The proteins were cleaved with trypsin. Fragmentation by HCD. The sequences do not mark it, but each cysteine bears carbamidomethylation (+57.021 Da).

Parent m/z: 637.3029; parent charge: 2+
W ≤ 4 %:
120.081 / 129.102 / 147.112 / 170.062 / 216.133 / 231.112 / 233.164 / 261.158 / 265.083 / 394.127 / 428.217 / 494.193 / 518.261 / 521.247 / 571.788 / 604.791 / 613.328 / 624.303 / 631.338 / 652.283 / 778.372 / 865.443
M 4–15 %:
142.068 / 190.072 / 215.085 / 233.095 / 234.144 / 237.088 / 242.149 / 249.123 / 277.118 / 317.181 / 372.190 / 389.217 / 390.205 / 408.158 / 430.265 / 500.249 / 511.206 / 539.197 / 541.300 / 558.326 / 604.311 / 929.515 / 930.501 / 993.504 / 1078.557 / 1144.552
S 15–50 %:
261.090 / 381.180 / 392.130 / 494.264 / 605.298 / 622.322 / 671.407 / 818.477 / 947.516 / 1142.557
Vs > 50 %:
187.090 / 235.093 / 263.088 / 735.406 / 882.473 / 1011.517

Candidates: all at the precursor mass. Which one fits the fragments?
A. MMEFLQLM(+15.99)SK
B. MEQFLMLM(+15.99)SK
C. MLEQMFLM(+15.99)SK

Best fit: A
The b and y ions that match come to 13 for A, 7 for B and 6 for C.

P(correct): 99%
Explained peaks: 147.112 [y1]; 234.144 [y2]; 381.180 [y3]; 494.264 [y4]; 622.322 [y5]; 735.406 [y6]; 882.473 [y7]; 1011.517 [y8]; 1142.557 [y9]; 263.088 [b2]; 392.130 [b3]; 539.197 [b4]; 652.283 [b5]; 129.102 [y1-H2O]; 216.133 [y2-H2O]; 317.181 [y3-CH4SO]; 430.265 [y4-CH4SO]; 558.326 [y5-CH4SO]; 604.311 [y5-H2O]; 605.298 [y5-NH3]; 671.407 [y6-CH4SO]; 818.477 [y7-CH4SO]; 865.443 [y7-NH3]; 947.516 [y8-CH4SO]; 993.504 [y8-H2O]; 1078.557 [y9-CH4SO]; 235.093 [a2]; 511.206 [a4]; 233.095 [internal-ME-CO]; 233.164 [internal-FL-CO]; 242.149 [internal-LQ]; 249.123 [internal-EF-CO]; 261.090 [internal-ME]; 261.158 [internal-FL]; 277.118 [internal-EF]; 389.217 [internal-FLQ]; 408.158 [internal-MEF]; 518.261 [internal-EFLQ]; 120.081 [Imm-F]